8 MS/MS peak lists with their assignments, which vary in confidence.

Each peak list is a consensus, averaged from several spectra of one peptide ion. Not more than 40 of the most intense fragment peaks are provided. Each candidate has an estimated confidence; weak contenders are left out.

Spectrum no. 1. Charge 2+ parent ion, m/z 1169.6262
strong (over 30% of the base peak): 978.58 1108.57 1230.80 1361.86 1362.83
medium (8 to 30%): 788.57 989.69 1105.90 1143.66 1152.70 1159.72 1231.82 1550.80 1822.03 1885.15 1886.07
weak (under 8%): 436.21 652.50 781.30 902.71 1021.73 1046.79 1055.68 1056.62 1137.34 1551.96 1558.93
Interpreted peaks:
m/z 652.50: y5
m/z 781.30: y6 +E
m/z 1108.57: y9 +MPV
m/z 1550.80: y15
m/z 1822.03: y18 +TGL
m/z 788.57: b5
m/z 902.71: b7 +GG
m/z 989.69: b8 +S
m/z 1046.79: b9 +G
m/z 1159.72: b10 +L
m/z 1230.80: b11 +A
m/z 1361.86: b12 +M
m/z 1885.15: b17
m/z 436.21: y3-H2O
m/z 1231.82: b11 13C
m/z 1362.83: b12 13C
m/z 1551.96: y15 13C
m/z 1886.07: b17 13C
Interpretation: [iTRAQ8plex]-LVTGLGGSGLAMPVEVVQFC[Carbamidomethyl]
Probability: 99%
Calculated monoisotopic mass: 2337.2379 Da | Organism: Arabidopsis thaliana

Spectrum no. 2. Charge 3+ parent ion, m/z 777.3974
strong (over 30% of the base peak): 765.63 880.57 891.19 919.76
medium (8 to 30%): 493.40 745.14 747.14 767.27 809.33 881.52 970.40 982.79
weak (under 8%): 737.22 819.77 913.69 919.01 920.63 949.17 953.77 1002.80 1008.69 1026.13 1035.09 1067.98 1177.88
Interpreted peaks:
m/z 493.40: y5
m/z 913.69: y9
m/z 970.40: y10 +G
m/z 745.14: b12^2
m/z 809.33: b13^2 +E
m/z 891.19: b14^2 +Y
m/z 919.76: b15^2 +G
m/z 1035.09: b18^2 +SGS
m/z 982.79: b17-H2O^2
m/z 1026.13: b18-H2O^2
Interpretation: [iTRAQ8plex]-TAEQDTIILAGAEYGSGSSR
Probability: 60%
Could also be: none of these [40%]

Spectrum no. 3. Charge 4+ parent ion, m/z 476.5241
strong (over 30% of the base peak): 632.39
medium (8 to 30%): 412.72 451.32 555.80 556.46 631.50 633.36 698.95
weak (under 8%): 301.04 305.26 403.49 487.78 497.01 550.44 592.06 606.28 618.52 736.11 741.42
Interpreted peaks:
m/z 451.32: y1 +K[iTRAQ8plex]
m/z 632.39: b3 +[iTRAQ8plex]-VID
m/z 741.42: y11-H2O^2
m/z 633.36: b3 13C
Interpretation: [iTRAQ8plex]-VIDPHTVDVDGK[iTRAQ8plex]
Probability: 60%
Could also be: none of these [40%]

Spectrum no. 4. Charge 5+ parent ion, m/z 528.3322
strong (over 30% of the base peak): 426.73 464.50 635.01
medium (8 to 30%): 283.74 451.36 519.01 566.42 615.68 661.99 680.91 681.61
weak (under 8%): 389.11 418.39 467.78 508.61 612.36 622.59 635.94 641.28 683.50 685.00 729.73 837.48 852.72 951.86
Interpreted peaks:
m/z 451.36: y1 +K[iTRAQ8plex]
m/z 566.42: y2 +D
m/z 283.74: y2^2
m/z 418.39: y5^2 +VVA
m/z 467.78: y6^2 +V
m/z 680.91: y10^2
m/z 852.72: b11^2
m/z 615.68: y9-H2O^2 or y9-NH3^2
Interpretation: [iTRAQ8plex]-AK[iTRAQ8plex]GVSLLLPTDVVVADK[iTRAQ8plex]
Probability: 90%
Calculated monoisotopic mass: 2636.6245 Da | Organism: Arabidopsis thaliana

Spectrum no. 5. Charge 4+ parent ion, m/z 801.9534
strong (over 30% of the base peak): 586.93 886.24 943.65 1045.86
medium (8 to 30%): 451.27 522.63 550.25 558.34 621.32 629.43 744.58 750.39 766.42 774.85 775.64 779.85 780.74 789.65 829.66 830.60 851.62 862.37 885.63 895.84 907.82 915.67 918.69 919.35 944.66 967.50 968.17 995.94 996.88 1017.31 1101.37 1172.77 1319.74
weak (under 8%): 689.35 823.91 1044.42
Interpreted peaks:
m/z 451.27: y1 +K[iTRAQ8plex]
m/z 550.25: y2 +V
m/z 621.32: y3 +A
m/z 750.39: y4 +E
m/z 943.65: y12^2
m/z 629.43: y12^3
m/z 1017.31: y13^2 +F
m/z 1045.86: y14^2 +G
m/z 689.35: b4
m/z 915.67: b6 +II
m/z 1044.42: b7 +E
m/z 1172.77: b9 +AG
m/z 586.93: b9^2
m/z 1319.74: b10 +F
m/z 744.58: b12^2 +PA
m/z 779.85: b13^2 +A
Interpretation: [iTRAQ8plex]-LGVDIIEAGFPAASK[iTRAQ8plex]DDFEAVK[iTRAQ8plex]
Probability: 99%
Calculated monoisotopic mass: 3203.7846 Da

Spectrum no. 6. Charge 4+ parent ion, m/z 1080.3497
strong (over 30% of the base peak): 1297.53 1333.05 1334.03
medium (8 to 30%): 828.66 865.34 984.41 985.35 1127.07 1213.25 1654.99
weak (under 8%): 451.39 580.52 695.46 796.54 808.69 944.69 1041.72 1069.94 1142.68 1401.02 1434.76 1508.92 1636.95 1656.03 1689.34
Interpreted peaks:
m/z 451.39: y1 +K[iTRAQ8plex]
m/z 580.52: y2 +E
m/z 1142.68: y7
m/z 984.41: y17^2
m/z 1069.94: b14^2
m/z 1297.53: b19^2
m/z 1689.34: b28^2
m/z 1508.92: b8-NH3
m/z 1401.02: b22-H2O^2
m/z 1127.07: y20^2 or b15^2
m/z 1333.05: y24^2 or b20^2
m/z 1654.99: y13 or b9
Interpretation: [iTRAQ8plex]-GK[iTRAQ8plex]DC[Carbamidomethyl]VPFLETLVVADVAGLAPGTGSLTVFTNEK[iTRAQ8plex]
Probability: 90%
Calculated monoisotopic mass: 4317.3698 Da | Organism: Arabidopsis thaliana

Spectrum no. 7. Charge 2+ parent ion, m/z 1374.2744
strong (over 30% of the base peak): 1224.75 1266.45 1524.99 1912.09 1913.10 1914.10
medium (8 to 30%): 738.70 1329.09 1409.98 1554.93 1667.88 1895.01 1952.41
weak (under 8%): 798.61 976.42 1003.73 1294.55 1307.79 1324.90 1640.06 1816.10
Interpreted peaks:
m/z 1554.93: y11
m/z 1667.88: y12 +I
m/z 1912.09: y14 +PF
m/z 1409.98: b7
m/z 1524.99: b8 +D
m/z 976.42: b12^2
m/z 1895.01: y14-NH3
m/z 1913.10: y14 13C
Interpretation: [iTRAQ8plex]-K[iTRAQ8plex]VPFISEDIALEC[Carbamidomethyl]EGK[iTRAQ8plex]
Probability: 90%
Calculated monoisotopic mass: 2746.5343 Da | Organism: Arabidopsis thaliana

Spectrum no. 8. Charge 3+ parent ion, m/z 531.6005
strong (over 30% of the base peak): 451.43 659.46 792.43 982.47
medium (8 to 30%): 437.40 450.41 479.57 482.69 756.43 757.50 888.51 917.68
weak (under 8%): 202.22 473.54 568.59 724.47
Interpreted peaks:
m/z 451.43: y1 +K[iTRAQ8plex]
m/z 479.57: y5^2
m/z 982.47: b6
m/z 482.69: b6-H2O^2
Interpretation: [iTRAQ8plex]-SEDSC[Carbamidomethyl]VC[Carbamidomethyl]K[iTRAQ8plex]
Probability: 90%
Calculated monoisotopic mass: 1591.7796 Da

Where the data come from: The sample was obtained from Arabidopsis thaliana. The technique used to fragment the peptides was CID. The fragment scans are low resolution (about ±0.5 m/z).